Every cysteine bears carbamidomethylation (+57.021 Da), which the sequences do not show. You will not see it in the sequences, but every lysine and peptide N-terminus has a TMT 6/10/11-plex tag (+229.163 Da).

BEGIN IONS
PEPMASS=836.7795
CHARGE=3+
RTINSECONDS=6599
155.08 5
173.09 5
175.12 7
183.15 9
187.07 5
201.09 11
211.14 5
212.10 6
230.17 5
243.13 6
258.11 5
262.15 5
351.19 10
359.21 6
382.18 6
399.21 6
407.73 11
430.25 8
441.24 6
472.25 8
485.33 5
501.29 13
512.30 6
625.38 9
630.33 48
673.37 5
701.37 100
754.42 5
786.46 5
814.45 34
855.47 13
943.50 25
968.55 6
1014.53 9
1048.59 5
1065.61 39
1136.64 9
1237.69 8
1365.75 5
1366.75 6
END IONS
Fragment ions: 175.12 [y1], 262.15 [y2], 399.21 [y3], 512.30 [y4], 625.38 [y5], 754.42 [y6], 855.47 [y7], 968.55 [y8], 1065.61 [y9], 1136.64 [y10], 1237.69 [y11], 1365.75 [y13], 359.21 [b1], 430.25 [b2], 501.29 [b3], 630.33 [b4], 701.37 [b5], 814.45 [b6], 943.50 [b7], 1014.53 [b8], 382.18 [y3-NH3], 1048.59 [y9-NH3], 673.37 [a5], 786.46 [a6], 155.08 [internal-AT-H2O], 173.09 [internal-AT], 183.15 [internal-PL-CO], 187.07 [internal-EG], 201.09 [internal-AE], 211.14 [internal-PL], 243.13 [internal-IE], 258.11 [internal-AEG], 441.24 [internal-PLTE], 230.17 [intact tag], 1366.75 [y13 isotope]
First choice: EAAEAIEAEGATAPLTELLHSR
Probability correct: 99%
Not ruled out: -
Mods: only the fixed ones; Molecular formula: C105[13C]4H179N28[15N]O38; Theoretical neutral mass: 2507.3070 Da; Precursor mass error: +3.8 ppm; Matched intensity: 92%; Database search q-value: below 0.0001; Source protein: Catenin beta-1 (Ctnnb1, Q02248); Position in protein: 626-647

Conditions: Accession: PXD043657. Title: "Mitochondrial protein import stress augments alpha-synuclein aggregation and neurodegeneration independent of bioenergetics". Material from Mus musculus was analysed. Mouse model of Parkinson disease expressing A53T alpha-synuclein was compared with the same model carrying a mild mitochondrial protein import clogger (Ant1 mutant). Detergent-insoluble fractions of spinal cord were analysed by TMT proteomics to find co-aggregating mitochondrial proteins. Experimental condition: material: spinal cord, Triton X-100 insoluble fraction; extract: 0.5% Triton X-100 insoluble fraction. The digesting enzyme was trypsin. Measurements were performed with Orbitrap Fusion Lumos as the instrument.